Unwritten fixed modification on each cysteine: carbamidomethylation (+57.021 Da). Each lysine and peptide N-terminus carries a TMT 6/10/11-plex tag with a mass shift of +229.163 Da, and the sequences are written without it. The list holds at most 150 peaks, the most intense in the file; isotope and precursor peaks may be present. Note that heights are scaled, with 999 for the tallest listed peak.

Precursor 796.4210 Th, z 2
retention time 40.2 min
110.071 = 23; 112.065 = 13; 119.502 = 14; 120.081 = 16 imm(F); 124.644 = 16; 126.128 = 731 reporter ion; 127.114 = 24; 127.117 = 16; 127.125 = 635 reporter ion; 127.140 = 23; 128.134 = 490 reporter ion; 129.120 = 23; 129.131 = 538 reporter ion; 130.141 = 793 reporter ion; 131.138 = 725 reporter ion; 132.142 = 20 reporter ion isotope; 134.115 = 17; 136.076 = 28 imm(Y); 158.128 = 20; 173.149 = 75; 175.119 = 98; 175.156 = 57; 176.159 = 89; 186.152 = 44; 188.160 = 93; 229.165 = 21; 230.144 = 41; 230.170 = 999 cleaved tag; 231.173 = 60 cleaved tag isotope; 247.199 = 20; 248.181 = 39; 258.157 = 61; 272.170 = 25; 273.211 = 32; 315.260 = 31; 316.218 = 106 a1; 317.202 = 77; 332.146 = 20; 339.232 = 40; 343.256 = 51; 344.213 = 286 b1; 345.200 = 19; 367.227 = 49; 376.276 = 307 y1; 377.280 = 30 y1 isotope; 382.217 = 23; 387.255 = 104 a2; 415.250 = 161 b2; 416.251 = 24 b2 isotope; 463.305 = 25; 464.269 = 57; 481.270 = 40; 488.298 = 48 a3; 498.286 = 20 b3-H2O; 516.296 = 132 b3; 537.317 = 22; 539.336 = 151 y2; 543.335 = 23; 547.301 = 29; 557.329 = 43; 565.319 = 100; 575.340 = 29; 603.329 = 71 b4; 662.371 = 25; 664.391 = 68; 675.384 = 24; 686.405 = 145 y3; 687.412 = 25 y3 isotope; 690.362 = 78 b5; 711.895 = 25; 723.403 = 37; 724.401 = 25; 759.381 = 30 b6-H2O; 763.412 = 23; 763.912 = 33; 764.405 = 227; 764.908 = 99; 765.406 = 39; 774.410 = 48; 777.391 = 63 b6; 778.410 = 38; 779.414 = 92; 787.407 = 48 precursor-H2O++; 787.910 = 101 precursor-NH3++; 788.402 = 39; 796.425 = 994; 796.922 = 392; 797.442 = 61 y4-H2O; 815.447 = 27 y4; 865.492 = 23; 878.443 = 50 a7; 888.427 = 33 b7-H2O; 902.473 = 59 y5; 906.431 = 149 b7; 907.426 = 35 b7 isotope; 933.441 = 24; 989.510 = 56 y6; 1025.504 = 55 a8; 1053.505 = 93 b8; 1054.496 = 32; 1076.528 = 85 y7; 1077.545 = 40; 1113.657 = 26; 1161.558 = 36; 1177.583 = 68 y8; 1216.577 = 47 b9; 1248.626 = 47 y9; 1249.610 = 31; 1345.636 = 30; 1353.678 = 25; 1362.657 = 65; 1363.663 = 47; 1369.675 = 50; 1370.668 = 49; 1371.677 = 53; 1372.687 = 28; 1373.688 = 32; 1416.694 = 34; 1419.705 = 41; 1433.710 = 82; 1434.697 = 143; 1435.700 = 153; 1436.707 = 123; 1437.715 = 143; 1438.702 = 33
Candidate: NATSSSEFYK - very strong, 99%
Theoretical neutral mass: 1590.8295 Da | Precursor error: -1.3 ppm | Share of listed intensity explained: 60% | Bonds covered: 9 of 9 | Source protein: Angiomotin (Amot, Q8VHG2) | Protein positions: 211-220 | Organism: Mus musculus | Precursor neutral mass: 1590.827 Da | Stretches of unproven order: none

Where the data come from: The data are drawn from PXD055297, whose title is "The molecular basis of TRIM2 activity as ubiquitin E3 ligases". The study covers Homo sapiens and Mus musculus. Sample conditions: method: TMT isobaric labelling, high pH reversed-phase fractionation, nanoLC-MS/MS DDA; fraction: fraction 10. The enzyme used for digestion was trypsin. Which fragmentation method? HCD.